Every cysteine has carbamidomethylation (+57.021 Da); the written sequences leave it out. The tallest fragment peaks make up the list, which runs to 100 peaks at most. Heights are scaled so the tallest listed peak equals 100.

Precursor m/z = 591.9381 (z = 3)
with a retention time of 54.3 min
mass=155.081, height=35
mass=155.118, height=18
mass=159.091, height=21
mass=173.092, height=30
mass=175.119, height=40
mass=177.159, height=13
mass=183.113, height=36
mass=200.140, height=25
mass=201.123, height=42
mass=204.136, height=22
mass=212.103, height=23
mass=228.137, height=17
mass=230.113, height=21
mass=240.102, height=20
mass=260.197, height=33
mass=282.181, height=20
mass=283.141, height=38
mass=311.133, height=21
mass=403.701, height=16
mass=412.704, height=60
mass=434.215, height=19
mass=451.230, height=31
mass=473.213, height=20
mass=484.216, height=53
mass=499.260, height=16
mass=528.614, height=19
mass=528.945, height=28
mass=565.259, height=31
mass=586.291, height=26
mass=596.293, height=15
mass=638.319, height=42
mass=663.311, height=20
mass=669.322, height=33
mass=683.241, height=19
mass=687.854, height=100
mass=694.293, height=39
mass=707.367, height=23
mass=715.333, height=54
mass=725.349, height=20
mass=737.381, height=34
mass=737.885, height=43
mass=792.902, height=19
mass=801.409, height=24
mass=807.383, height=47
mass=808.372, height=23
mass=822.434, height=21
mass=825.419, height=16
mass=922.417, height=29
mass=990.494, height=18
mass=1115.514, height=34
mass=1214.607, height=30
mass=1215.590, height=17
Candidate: SNDRLEHDLEMCVR
Estimated probability: 99%
Monoisotopic mass: 1772.7934 Da; Precursor mass error: -0.5 ppm; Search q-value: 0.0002; Source protein: 2-nitropropane dioxygenase, NPD (Rmet_3674, Q1LH30); Protein positions: 86-99; Taxon: Cupriavidus metallidurans; Neutral mass: 1772.792 Da
Ion assignments: 175.119 = y(1) | 434.215 = y(3) | 473.213 = b(4) | 484.216 = b(8)++ | 499.260 = int NDRL | 565.259 = y(4) | 586.291 = b(5) | 694.293 = y(5) | 715.333 = b(6) | 807.383 = y(6) | 922.417 = y(7)

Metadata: Origin (species): Cupriavidus metallidurans CH34. The sample: medium: Tris-buffered mineral salt medium with sodium gluconate. Digestion protease: trypsin. Fragmentation was carried out by HCD, with Orbitrap Exploris 480 as the instrument.